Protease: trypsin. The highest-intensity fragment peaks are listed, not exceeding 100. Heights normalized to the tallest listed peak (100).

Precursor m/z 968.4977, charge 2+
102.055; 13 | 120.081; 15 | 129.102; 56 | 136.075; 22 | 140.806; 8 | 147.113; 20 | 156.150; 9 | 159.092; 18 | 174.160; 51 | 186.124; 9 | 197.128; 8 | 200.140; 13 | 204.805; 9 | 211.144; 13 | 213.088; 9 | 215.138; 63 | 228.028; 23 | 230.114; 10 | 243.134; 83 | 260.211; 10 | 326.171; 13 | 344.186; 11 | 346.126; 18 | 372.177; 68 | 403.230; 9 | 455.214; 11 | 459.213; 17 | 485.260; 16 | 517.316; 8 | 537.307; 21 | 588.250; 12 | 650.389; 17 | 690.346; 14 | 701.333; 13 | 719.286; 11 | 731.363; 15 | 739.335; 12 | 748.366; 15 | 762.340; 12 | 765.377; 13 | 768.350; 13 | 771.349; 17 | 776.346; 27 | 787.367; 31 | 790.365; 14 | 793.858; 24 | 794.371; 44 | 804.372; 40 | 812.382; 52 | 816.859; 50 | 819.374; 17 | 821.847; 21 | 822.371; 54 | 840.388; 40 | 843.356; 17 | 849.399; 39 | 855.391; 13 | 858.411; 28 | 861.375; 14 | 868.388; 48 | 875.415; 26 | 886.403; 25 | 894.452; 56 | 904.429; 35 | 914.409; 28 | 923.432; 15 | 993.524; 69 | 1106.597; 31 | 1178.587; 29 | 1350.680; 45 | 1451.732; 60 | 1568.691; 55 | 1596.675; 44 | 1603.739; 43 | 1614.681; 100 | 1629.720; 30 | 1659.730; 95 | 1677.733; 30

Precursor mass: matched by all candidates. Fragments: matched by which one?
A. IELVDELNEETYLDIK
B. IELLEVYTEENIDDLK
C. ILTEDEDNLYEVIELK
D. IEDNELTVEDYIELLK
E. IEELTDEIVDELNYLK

E = IEELTDEIVDELNYLK.

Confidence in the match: 0.99
Interpreted peaks: 102.06 imm E | 129.10 y1-H2O | 136.08 imm Y | 147.11 y1 | 215.14 a2 | 243.13 b2 | 344.19 a3 | 346.13 TDE internal | 372.18 b3 | 485.26 b4 | 537.31 y4 | 650.39 y5 | 701.33 b6 | 894.45 y7 | 993.52 y8 | 1106.60 y9 | 1350.68 y11 | 1451.73 y12